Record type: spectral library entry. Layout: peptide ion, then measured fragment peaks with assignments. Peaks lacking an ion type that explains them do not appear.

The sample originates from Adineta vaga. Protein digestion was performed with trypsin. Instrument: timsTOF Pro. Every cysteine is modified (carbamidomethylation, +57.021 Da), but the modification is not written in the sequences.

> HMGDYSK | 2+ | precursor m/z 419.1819
> 576.22, 100 a5
> 441.15, 94 b4
> 366.13, 77 DYS internal
> 700.30, 73 y6
> 569.26, 62 y5
> 397.21, 41 y3
> 234.14, 21 y2
> 269.11, 18 b2
> 604.22, 16 b5
> 673.24, 16 b6-H2O
> 682.29, 16 y6-H2O
> 337.13, 11 b6-H2O^2
> 348.12, 7 DYS-H2O internal
> 586.21, 6 b5-H2O
> 551.25, 6 y5-H2O
Reliability: fairly high

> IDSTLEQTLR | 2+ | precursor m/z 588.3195
> 646.35, 100 y5
> 759.44, 84 y6
> 947.52, 81 y8
> 1062.54, 55 y9
> 517.31, 35 y4
> 860.49, 30 y7
> 929.51, 11 y8-H2O
> 399.19, 11 b4-H2O
> 1044.53, 10 y9-H2O
> 628.34, 9 y5-H2O
> 229.12, 8 b2
> 389.25, 8 y3
> 842.47, 5 y7-H2O
> 579.31, 5 prec-H2O^2
> 298.14, 4 b3-H2O
> 371.20, 4 LEQ internal
> 523.26, 4 y9-NH3^2
> 870.42, 3 b8-H2O
Reliability: high

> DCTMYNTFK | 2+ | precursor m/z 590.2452
> 904.43, 100 y7
> 672.34, 85 y5
> 803.37, 77 y6
> 509.27, 28 y4
> 395.23, 15 y3
> 886.42, 12 y7-H2O
> 359.10, 9 b3-H2O
> 377.11, 9 b3
> 248.07, 8 a2
> 379.16, 7 YNT internal
> 492.25, 6 y4-NH3
> 294.18, 6 y2
> 276.07, 6 b2
> 785.36, 5 y6-H2O
> 655.31, 5 y5-NH3
> 278.11, 3 YN internal
> 526.23, 3 YNTF internal
Reliability: high

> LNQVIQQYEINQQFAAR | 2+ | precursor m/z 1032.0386
> 2063.07, 100 prec
> 455.26, 23 b4
> 834.42, 22 y7
> 568.35, 16 b5
> 1076.54, 14 y9
> 356.19, 14 b3
> 947.51, 13 y8
> 824.46, 12 b7
> 696.41, 11 b6
> 1495.73, 10 y12
> 592.32, 9 y5
> 720.38, 8 y6
> 1835.94, 8 y15
> 987.53, 8 b8
> 1240.61, 7 y10 13C
> 464.26, 6 y4
> 1239.61, 5 y10
> 551.32, 5 b5-NH3
> 1368.67, 4 y11 13C
> 1229.65, 4 b10
> 679.38, 4 b6-NH3
> 1608.82, 4 y13
> 317.19, 4 y3
> 807.44, 4 b7-NH3
> 427.27, 3 a4
> 1367.67, 3 y11
> 540.35, 3 a5
> 1949.98, 3 y16
> 438.24, 3 b4-NH3
> 469.28, 2 QVIQ internal
> 1818.92, 2 y15-NH3
> 342.18, 2 NQV internal
> 1099.54, 2 b9-NH3
> 1116.57, 2 b9
> 1471.75, 2 b12
> 817.39, 2 y7-NH3
> 970.50, 2 b8-NH3
> 1023.04, 2 prec-H2O^2
> 1343.69, 1 b11
> 1477.71, 1 y12-H2O
Reliability: high

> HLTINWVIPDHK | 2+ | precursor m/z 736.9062
> 1472.80, 100 prec
> 496.25, 22 y4
> 977.56, 12 b8
> 251.15, 10 b2
> 864.48, 8 b7
> 609.34, 6 y5
> 579.33, 6 b5
> 284.17, 5 y2
> 1222.66, 4 y10
> 765.41, 4 b6
> 1326.70, 4 b11
> 960.53, 3 b8-NH3
> 894.49, 3 y7
> 846.45, 3 b7-H2O
> 352.20, 3 b3
> 223.16, 3 a2
> 350.15, 3 PDH internal
> 465.28, 3 b4
> 1008.53, 2 y8
> 478.24, 2 y4-H2O
> 1204.65, 2 y10-H2O
> 708.40, 2 y6
> 1189.65, 1 b10
Reliability: high